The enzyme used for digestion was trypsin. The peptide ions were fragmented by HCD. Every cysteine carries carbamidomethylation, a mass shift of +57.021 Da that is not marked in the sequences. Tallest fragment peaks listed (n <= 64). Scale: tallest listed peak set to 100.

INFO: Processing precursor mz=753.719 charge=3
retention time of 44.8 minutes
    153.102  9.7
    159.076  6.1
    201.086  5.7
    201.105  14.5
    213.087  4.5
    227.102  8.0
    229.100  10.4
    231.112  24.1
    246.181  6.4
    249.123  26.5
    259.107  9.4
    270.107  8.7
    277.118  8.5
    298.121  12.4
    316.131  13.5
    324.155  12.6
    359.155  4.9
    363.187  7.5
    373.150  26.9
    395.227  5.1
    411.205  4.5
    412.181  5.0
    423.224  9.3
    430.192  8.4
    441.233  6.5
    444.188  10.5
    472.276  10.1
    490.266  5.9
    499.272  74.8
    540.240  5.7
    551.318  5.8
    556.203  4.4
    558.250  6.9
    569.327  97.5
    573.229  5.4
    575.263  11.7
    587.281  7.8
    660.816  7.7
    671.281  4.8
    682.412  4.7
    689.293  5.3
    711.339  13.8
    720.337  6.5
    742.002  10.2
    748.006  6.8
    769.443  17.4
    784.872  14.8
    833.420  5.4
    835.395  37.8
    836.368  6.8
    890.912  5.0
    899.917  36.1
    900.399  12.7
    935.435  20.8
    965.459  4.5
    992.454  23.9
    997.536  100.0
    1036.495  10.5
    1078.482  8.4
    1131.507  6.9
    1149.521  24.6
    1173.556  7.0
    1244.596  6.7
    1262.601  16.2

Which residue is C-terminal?
K (lysine).

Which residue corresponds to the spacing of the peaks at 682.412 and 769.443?
The observed gap, 87.031, agrees with the residue mass of serine (S), 87.032.

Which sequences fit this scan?
GTEAAGAMFLEAIPMSIPPEVK (prob. 0.99)

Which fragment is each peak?
159.076 = b2, 201.086 = int(EA), 201.105 = int(PM-CO), 227.102 = int(PE), 229.100 = int(PM), 246.181 = y2, 270.107 = b3-H2O, 298.121 = int(PMS-H2O), 316.131 = int(PMS), 324.155 = int(PPE), 359.155 = b4, 395.227 = int(SIPP), 412.181 = b5-H2O, 423.224 = int(PPEV), 430.192 = b5, 472.276 = y4, 490.266 = y9-H2O^2, 499.272 = y9^2, 540.240 = b7-H2O, 551.318 = y5-H2O, 558.250 = b7, 569.327 = y5, 671.281 = b8-H2O, 682.412 = y6, 689.293 = b8, 769.443 = y7, 997.536 = y9, 1078.482 = b11, 1131.507 = b12-H2O, 1149.521 = b12, 1244.596 = b13-H2O, 1262.601 = b13
Probably mixed in: EFNAETFTFHADICTLSEK (3+, m/z 754.01): 277.118 = b2, 363.187 = y3, 965.459 = y8, 1036.495 = y9, 1173.556 = y10